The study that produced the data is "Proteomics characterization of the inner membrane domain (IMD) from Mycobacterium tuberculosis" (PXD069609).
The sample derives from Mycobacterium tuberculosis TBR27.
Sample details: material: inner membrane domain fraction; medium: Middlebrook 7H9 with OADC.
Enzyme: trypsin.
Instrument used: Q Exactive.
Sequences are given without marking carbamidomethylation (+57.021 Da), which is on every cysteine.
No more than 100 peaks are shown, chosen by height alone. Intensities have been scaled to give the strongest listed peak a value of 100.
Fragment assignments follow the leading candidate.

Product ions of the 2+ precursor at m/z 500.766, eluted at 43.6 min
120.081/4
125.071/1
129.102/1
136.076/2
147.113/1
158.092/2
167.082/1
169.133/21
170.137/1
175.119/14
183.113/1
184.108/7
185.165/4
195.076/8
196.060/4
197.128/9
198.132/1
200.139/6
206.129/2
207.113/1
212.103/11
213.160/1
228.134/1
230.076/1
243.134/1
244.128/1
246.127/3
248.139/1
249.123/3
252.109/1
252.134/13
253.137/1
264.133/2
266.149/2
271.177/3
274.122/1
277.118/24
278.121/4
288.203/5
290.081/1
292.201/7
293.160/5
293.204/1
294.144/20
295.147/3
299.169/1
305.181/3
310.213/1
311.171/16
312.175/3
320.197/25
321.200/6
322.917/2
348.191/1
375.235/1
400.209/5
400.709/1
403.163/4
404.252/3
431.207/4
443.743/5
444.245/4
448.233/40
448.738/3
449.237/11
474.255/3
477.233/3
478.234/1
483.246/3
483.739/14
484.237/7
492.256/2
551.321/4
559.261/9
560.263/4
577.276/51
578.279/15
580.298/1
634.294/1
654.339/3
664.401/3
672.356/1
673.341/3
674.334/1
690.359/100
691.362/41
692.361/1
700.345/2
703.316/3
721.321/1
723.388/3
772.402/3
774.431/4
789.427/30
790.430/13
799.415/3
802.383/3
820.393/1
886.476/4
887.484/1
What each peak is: 175.119: y1 +R, 288.203: y2 +L, 448.233: y3 +C, 577.276: y4 +E, 690.359: y5 +L, 789.427: y6 +V, 886.476: y7 +P, 443.743: y7++, 212.103: b2 +NP, 311.171: b3 +V, 158.092: y1-NH3, 271.177: y2-NH3, 431.207: y3-NH3, 559.261: y4-H2O, 772.402: y6-NH3, 195.076: b2-NH3, 293.160: b3-H2O, 294.144: b3-NH3, 184.108: a2, 492.256: precursor-NH3++, 169.133: internal-PV-CO, 185.165: internal-VL-CO, 197.128: internal-PV, 213.160: internal-VL, 243.134: internal-LE, 246.127: internal-CL-CO, 274.122: internal-CL, 290.081: internal-EC, 310.213: internal-PVL, 403.163: internal-LEC, 170.137: internal-PV-CO isotope, 198.132: internal-PV isotope, 295.147: b3-NH3 isotope, 312.175: b3 isotope, 444.245: y7++ isotope, 449.237: y3 isotope, 560.263: y4-H2O isotope, 578.279: y4 isotope, 691.362: y5 isotope, 692.361: y5 2nd isotope, 790.430: y6 isotope, 887.484: y7 isotope
Match: NPVLECLR (very strong)
Mods: only the fixed ones
Elemental formula: C42H73N13O13S
Theoretical neutral mass: 999.5172 Da
Neutral mass: 999.517 Da
Order not fixed by the main ion series: none
Apparently also in the isolation window: ETVAHGGSVLFVGTK, 3+, precursor 501.27. Ions: 147.113: y1, 305.181: y3, 404.252: y4, 551.321: y5, 664.401: y6